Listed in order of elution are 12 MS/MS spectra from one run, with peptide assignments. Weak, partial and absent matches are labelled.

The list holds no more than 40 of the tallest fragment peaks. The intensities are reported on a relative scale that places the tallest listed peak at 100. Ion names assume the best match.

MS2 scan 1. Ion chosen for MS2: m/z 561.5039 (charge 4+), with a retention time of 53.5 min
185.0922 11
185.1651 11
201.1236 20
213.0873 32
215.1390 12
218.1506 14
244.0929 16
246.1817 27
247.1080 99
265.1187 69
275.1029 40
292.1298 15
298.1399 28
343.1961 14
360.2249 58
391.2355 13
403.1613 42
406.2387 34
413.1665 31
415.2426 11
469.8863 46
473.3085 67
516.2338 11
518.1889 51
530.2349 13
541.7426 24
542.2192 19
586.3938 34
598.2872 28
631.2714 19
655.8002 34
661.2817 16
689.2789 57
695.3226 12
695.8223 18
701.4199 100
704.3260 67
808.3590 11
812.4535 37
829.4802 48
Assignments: 218.15 [y2], 541.74 [y9++], 598.29 [y10++], 655.80 [y11++], 704.33 [y12++], 469.89 [y12+++], 689.28 [b6], 201.12 [y2-NH3], 695.32 [y12-H2O++], 661.28 [a6], 298.14 [PAE internal], 413.17 [PAED internal], 695.82 [y12-H2O++ isotope]
Best candidate: FPAEDEFPDLSSHNNH[Carbamidomethyl]MAK
Est. probability: 0.20
Other possibilities: FPAEDEFPDLSSH[Carbamidomethyl]NNHMAK, 0.20
Same sequence; the site is what is uncertain.

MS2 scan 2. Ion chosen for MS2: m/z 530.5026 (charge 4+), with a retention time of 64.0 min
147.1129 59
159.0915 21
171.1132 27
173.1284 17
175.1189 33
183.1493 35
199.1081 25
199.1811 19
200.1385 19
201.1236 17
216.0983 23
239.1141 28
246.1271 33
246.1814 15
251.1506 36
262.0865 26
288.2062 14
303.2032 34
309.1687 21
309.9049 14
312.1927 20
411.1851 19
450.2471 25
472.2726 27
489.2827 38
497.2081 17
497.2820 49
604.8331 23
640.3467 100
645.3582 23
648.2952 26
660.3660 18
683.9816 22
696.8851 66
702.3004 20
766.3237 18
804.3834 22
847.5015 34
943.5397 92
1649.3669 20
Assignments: 147.11 [y1], 246.18 [y2], 303.20 [y3], 489.28 [y4], 804.38 [y13++], 262.09 [b2], 766.32 [b12++], 411.19 [C[Carbamidomethyl]IH internal], 159.09 [immonium W]
Best candidate: TC[Carbamidomethyl]IHTFFDHQ[Deamidated]DQVWGVK
Est. probability: 0.70
Other possibilities: TC[Carbamidomethyl]IHTFFDHQDQ[Deamidated]VWGVK, 0.15; TC[Carbamidomethyl]IHTFFDHQDQVWGVK with an M+1 precursor, 0.05

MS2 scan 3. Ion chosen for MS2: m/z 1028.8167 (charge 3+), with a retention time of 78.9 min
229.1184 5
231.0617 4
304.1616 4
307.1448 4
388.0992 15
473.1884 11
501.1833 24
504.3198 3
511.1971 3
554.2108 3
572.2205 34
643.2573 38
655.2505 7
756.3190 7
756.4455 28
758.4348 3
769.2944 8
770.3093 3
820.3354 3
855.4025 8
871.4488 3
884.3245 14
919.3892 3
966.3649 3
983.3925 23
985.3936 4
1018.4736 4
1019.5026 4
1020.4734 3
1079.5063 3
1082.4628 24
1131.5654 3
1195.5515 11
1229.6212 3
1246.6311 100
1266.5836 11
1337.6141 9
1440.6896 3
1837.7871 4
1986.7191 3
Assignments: 1266.58 [y11], 820.34 [b8], 983.39 [b9], 1082.46 [b10], 1079.51 [b19++], 966.36 [b9-NH3]
Best candidate: SASFNTDPYVREFGIMVKDEM[Oxidation]TDVTGR with an M+3 precursor
Est. probability: 0.30

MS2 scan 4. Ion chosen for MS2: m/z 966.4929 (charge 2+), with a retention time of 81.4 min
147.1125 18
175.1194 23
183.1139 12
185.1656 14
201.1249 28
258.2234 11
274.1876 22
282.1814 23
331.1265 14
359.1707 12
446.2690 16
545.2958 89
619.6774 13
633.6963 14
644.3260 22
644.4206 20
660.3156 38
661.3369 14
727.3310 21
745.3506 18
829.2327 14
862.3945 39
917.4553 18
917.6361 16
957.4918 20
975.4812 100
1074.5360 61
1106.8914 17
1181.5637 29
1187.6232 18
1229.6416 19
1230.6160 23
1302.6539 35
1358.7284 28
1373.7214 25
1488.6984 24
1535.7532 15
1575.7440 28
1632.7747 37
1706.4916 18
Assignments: 147.11 [y1], 545.30 [y5], 660.32 [y6], 862.39 [y7], 975.48 [y8], 1074.54 [y9], 1187.62 [y10], 1302.65 [y11], 1373.72 [y12], 1488.70 [y13], 1575.74 [y14], 1632.77 [y15], 201.12 [b2], 745.35 [b8], 957.49 [b10], 183.11 [b2-H2O], 282.18 [b3-H2O], 727.33 [b8-H2O], 331.13 [GSDA internal]
Best candidate: ISVGSDADLVIW[Oxidation]DPDSVK
Est. probability: 0.90

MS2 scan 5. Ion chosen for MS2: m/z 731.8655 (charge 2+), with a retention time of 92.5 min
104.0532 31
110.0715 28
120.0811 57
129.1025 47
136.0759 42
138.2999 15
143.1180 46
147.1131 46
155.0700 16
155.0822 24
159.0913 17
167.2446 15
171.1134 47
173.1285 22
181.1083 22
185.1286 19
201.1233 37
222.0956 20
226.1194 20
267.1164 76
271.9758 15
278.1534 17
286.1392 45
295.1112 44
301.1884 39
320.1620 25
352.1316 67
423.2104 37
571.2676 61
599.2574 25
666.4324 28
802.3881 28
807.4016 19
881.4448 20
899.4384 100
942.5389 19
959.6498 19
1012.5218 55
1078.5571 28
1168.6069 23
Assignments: 147.11 [y1], 301.19 [y3], 802.39 [y7], 899.44 [y8], 1012.52 [y9], 1168.61 [y11], 295.11 [b2], 352.13 [b3], 129.10 [y1-H2O], 267.12 [a2], 155.08 [PG internal], 320.16 [YGV internal], 599.26 [PWN[Ammonia-loss]AF internal], 104.05 [immonium M], 120.08 [immonium F], 136.08 [immonium Y], 159.09 [immonium W]
Best candidate: MYGVLPWN[Ammonia-loss]AFPGK
Est. probability: 0.70

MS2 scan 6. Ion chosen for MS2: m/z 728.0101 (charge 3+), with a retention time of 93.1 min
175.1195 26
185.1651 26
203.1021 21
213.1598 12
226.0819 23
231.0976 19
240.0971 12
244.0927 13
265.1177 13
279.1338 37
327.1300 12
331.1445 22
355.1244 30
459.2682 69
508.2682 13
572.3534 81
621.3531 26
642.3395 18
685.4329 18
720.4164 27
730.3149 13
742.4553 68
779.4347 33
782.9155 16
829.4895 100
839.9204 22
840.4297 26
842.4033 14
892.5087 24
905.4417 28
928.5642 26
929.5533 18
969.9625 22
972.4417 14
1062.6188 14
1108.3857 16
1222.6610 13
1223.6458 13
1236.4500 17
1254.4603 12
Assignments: 175.12 [y1], 459.27 [y4], 572.35 [y5], 685.43 [y6], 742.46 [y7], 829.49 [y8], 928.56 [y9], 839.92 [y15++], 905.44 [y16++], 969.96 [y17++], 244.09 [b2], 1254.46 [b10], 226.08 [b2-H2O], 355.12 [b3-H2O], 1108.39 [b9-H2O], 1236.45 [b10-H2O], 840.43 [y15++ isotope]
Best candidate: ENEMDENLEQVSGIIGNLR, carrying a sodium ion in place of a proton (+21.982 Da) at an undetermined site
Est. probability: 0.90

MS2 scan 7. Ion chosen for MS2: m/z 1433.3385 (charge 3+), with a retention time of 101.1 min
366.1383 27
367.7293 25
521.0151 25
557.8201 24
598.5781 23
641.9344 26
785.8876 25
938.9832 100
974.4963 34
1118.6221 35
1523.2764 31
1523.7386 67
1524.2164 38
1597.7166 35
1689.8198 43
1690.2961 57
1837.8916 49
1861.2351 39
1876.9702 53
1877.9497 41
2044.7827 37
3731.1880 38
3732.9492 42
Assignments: 1876.97 [y16], 938.98 [y16++], 974.50 [y17++], 1523.74 [y27++], 1690.30 [y30++], 1837.89 [y33++]
Best candidate: EMDSC[Carbamidomethyl]PVVGEFPSQN[Deamidated]DINLSEAPPLPQPEVIHNMTEFK with an M+1 precursor
Est. probability: 0.25
Other possibilities: EMDSC[Carbamidomethyl]PVVGEFPSQNDIN[Deamidated]LSEAPPLPQPEVIHNMTEFK with an M+1 precursor, 0.25; EMDSC[Carbamidomethyl]PVVGEFPSQ[Deamidated]NDINLSEAPPLPQPEVIHNMTEFK with an M+1 precursor, 0.05

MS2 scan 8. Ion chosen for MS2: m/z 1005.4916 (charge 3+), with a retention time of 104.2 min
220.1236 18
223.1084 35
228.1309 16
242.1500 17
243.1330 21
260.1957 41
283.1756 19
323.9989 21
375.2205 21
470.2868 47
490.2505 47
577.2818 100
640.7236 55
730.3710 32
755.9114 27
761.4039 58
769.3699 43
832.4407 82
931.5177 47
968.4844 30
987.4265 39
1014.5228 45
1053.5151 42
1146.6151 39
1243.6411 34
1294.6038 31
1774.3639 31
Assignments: 260.20 [y2], 375.22 [y3], 490.25 [y4], 577.28 [y5], 761.40 [y7], 832.44 [y8], 931.52 [y9], 1146.62 [y11], 1014.52 [y19++], 987.43 [b10], 1243.64 [y24-NH3++], 223.11 [a2], 242.15 [VAA internal], 243.13 [LE internal]
Best candidate: SYSSSSGSLMPSLENLDLSQVAAISN[Deamidated]DLK
Est. probability: 0.90

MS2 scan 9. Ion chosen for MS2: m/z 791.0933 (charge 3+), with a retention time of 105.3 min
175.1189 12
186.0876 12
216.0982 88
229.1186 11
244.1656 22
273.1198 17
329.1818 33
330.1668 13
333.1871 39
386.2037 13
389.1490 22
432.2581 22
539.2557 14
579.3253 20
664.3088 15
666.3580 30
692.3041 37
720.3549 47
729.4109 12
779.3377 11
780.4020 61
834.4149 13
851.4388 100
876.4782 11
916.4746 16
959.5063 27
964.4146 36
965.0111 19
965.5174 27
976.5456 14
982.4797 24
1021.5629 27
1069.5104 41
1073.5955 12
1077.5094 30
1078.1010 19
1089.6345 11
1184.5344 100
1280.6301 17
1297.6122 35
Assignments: 720.35 [y6], 916.47 [y8], 965.01 [y17++], 1021.56 [y18++], 1078.10 [y19++], 216.10 [b2], 329.18 [b3], 330.17 [ITD internal], 965.52 [y17++ isotope]
Best candidate: SQLITDIIDIVKDPVPPSEYK with an M+1 precursor
Est. probability: 0.85

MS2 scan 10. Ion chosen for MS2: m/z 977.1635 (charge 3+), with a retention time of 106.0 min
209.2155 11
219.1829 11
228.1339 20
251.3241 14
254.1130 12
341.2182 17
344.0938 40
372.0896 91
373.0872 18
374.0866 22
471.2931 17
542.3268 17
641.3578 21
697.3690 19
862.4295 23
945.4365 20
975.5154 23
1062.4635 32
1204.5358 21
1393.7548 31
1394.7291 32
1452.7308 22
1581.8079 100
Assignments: 862.43 [y15++], 975.52 [y17++], 228.13 [b2], 341.22 [b3]
Best candidate: LNLDGSN[Deamidated]YTLLKQGLNNAVALDFDYR with an M+1 precursor
Est. probability: 0.35
Other possibilities: LNLDGSNYTLLKQGLNNAVALDFDYR with an M+2 precursor, 0.15
The 1 Da shift has two readings: isotope or deamidation.

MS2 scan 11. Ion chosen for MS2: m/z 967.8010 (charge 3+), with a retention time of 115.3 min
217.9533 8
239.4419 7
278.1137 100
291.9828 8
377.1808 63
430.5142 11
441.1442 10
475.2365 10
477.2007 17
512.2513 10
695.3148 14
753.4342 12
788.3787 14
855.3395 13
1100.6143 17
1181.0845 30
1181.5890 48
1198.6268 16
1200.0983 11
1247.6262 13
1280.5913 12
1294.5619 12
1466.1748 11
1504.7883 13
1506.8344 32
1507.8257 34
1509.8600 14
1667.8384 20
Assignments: none made
Best candidate: no peptide assigned

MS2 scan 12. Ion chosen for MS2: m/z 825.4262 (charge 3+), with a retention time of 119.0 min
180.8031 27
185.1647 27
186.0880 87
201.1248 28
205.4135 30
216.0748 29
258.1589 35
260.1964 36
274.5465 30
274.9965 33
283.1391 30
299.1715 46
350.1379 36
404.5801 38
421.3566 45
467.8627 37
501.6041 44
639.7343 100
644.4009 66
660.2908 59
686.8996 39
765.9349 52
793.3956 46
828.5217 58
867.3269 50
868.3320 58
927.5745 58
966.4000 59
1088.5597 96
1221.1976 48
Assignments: 260.20 [y2], 644.40 [y6], 828.52 [y8], 927.57 [y9], 1088.56 [y22++], 186.09 [b2], 299.17 [b3], 867.33 [b8], 966.40 [b9], 283.14 [PGAG internal]
Best candidate: NAIDDGC[Carbamidomethyl]VVPGAGAVEVALAEALIK plus a sodium ion in place of a proton (+21.982 Da), site not determined
Est. probability: 0.40

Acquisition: Taxon: Mus musculus. The study tests a simple gas-curtain device (NanoBlow) that keeps contaminant ions out of the mass spectrometer inlet during nanoLC-MS. A mouse brain tryptic digest was injected repeatedly at two peptide loads to follow contaminant build-up and peptide identifications over many injections. Whole mouse brain lysed in SDC, reduced/alkylated, trypsin digested, HLB-SPE cleanup; Easy-nLC 1000 with 7 cm C18-AQ column, 12 or 120 min gradients, Q Exactive positive mode, top-15 DDA HCD. The sample: material: brain tryptic digest; dose: 100 ng peptide injected. enzyme=trypsin. Acquired on Q Exactive with HCD.